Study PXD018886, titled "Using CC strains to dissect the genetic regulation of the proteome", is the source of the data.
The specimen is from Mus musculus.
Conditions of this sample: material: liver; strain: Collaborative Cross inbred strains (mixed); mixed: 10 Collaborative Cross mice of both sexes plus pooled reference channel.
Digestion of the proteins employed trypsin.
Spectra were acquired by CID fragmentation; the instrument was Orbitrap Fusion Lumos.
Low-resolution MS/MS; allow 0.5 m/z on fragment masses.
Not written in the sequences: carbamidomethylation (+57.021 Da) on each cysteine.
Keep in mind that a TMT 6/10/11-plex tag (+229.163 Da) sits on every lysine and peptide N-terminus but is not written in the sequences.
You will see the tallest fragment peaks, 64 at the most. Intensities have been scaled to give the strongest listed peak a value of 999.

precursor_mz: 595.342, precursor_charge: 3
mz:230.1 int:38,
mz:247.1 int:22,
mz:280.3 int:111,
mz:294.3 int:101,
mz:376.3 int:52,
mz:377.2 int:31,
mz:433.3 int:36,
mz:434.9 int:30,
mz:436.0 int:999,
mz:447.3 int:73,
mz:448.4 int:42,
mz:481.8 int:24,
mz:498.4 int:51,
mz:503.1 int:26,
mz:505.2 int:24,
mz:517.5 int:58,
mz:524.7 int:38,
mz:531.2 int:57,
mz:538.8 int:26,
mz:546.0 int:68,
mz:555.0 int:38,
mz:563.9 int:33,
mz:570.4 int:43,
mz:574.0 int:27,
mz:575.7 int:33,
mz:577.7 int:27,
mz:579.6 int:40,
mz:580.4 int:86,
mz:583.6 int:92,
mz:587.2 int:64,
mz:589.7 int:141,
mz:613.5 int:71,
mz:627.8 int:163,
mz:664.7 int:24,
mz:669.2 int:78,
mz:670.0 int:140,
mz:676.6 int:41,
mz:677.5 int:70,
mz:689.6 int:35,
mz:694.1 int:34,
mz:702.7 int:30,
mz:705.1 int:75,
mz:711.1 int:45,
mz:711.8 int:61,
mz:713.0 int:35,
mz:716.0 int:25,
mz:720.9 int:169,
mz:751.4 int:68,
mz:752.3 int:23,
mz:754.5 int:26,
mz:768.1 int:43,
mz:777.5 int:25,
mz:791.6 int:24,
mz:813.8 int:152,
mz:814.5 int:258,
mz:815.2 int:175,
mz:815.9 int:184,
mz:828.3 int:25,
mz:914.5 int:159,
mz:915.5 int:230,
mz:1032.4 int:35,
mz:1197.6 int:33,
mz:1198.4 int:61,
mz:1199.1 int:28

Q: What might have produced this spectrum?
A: KPADYGYVSLGR (firm)

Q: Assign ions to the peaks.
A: 294.3 [b1(2+)], 376.3 [y7(2+)], 436.0 [b4(2+)], 531.2 [y5], 546.0 [b6(2+)], 589.7 [precursor-H2O(3+)], 627.8 [b7(2+)], 720.9 [b9(2+)], 751.4 [y7], 752.3 [y7 13C], 914.5 [y8], 1197.6 [y11]

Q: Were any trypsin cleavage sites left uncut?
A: None were missed.